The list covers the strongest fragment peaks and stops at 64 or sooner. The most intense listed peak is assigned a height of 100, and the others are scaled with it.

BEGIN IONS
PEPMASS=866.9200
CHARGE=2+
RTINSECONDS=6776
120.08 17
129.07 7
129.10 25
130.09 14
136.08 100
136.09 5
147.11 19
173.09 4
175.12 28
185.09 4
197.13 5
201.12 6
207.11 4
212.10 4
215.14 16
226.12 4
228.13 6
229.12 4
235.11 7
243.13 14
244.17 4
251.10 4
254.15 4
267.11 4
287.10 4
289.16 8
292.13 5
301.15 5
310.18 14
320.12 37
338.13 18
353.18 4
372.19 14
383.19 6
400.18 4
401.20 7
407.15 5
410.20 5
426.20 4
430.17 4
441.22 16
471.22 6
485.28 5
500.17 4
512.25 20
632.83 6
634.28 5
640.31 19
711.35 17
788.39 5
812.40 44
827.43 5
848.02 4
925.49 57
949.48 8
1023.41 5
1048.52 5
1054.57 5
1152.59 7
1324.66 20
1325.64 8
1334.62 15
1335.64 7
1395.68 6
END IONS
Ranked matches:
  SSYAGDNIITAQAMYK [0.99]
Elemental formula: C75H117N19O26S | Theoretical neutral mass: 1731.8138 Da | Precursor error: +6.7 ppm | Source protein: Claudin-7 (CLDN7, O95471) | Position in protein: 33-48 | Taxon: Homo sapiens | Observed mass: 1731.825 Da | Stretches of unproven order: S1-Y3, G5-I8
Peak annotations: 147.11 = y1+ | 310.18 = y2+ | 441.22 = y3+ | 512.25 = y4+ | 640.31 = y5+ | 711.35 = y6+ | 812.40 = y7+ | 925.49 = y8+ | 1324.66 = y12+ | 1395.68 = y13+ | 338.13 = b3+ | 129.10 = y1-H2O+ | 130.09 = y1-NH3+ | 320.12 = b3-H2O+ | 129.07 = internal AG | 173.09 = internal TA | 197.13 = internal IT-H2O | 207.11 = internal YA-CO | 215.14 = internal IT | 228.13 = internal NI | 235.11 = internal YA | 251.10 = internal SY | 287.10 = internal GDN | 292.13 = internal YAG | 301.15 = internal TAQ | 372.19 = internal TAQA | 400.18 = internal GDNI | 136.08 = Y immonium

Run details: The origin of the sample is Homo sapiens. Sample conditions: material: colon mucosa biopsy (sigmoid); clinical group: healthy control; method: nanoLC C18, Q Exactive Plus, positive DDA, label-free. Ions fragmented via HCD.